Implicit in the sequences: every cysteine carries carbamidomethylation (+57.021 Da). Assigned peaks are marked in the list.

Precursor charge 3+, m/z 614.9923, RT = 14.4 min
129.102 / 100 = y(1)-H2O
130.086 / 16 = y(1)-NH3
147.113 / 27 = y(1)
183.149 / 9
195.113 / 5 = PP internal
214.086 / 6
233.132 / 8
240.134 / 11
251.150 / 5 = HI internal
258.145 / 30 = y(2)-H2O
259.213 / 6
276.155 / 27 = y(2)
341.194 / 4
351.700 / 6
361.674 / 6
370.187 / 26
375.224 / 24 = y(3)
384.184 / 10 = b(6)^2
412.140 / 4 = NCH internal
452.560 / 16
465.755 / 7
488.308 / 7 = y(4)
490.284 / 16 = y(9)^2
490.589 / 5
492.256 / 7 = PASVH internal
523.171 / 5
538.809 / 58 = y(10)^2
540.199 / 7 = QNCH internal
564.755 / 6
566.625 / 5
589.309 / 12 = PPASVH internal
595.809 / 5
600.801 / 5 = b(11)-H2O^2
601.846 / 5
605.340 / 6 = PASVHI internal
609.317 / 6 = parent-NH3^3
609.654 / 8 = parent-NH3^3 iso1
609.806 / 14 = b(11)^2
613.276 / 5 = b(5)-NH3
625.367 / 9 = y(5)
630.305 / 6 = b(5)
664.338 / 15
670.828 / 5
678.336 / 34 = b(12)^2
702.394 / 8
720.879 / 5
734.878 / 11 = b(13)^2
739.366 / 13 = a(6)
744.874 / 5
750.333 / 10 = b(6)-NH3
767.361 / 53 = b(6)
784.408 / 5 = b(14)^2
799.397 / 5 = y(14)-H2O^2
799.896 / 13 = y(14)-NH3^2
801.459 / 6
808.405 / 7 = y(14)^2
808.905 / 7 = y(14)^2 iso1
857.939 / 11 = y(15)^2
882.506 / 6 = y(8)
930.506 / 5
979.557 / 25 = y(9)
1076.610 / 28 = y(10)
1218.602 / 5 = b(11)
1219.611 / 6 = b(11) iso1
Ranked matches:
1) KVQNCHPPASVHIVEK	high
Chemical formula: C80H131N25O23S
Theoretical neutral mass: 1841.9570 Da
Mass error: -1.1 ppm
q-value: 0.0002
Protein: DUF438 domain-containing protein (Cthe_1509, A3DFK8)
Protein's organism: Acetivibrio thermocellus
Observed mass: 1841.955 Da
Residues the ladder does not order: Q3-C5, A9-V11

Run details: Sample conditions: organism: SEM1b microbial consortium (Ruminiclostridium thermocellum, Coprothermobacter proteolyticus, Methanothermobacter thermautotrophicus and others); material: cells from culture; medium: spruce cellulose medium; time: 23 h. The proteins were cleaved with trypsin. Run on Q Exactive, fragmented with HCD.